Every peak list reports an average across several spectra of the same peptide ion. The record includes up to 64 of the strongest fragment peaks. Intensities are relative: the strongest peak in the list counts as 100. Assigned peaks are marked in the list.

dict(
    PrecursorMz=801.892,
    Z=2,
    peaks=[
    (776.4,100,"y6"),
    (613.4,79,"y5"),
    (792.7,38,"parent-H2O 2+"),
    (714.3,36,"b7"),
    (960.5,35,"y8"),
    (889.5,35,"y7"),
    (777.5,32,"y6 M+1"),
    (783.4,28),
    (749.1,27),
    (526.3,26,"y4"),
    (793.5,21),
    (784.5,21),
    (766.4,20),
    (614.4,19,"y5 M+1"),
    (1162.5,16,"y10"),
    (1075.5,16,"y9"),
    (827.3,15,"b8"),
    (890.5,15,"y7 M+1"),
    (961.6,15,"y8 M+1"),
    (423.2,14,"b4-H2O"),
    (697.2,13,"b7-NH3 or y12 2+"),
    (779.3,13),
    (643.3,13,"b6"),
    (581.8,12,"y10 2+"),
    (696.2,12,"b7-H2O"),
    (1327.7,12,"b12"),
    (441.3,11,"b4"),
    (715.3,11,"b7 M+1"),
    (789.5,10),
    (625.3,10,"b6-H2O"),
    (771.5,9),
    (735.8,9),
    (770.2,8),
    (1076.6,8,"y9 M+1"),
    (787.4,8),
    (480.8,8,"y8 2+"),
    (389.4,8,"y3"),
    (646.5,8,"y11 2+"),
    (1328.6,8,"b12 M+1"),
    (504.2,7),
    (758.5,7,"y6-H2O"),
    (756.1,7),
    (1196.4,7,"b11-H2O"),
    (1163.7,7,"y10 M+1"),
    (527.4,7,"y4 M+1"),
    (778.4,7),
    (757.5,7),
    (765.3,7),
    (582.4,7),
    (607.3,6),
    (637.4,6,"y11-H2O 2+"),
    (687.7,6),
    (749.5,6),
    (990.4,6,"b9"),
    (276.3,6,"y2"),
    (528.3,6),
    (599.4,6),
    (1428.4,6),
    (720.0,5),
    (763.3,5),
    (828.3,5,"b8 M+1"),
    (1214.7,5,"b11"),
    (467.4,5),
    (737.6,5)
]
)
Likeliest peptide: Q[Gln->pyro-Glu]VTESDALYSHITR
Match confidence: firm, 99%
Competing matches: -
PTMs: cyclisation to pyroglutamate on Q1; Monoisotopic mass: 1601.7686 Da; Explained intensity: 72%; Source protein: Eukaryotic translation initiation factor 5B (SPAC56F8.03, Q10251); Stretches of unproven order: Q1-T3, T13-R14

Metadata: Sample organism: Schizosaccharomyces pombe. The experiment used CID for fragmentation. Fragment tolerance: 0.5 m/z.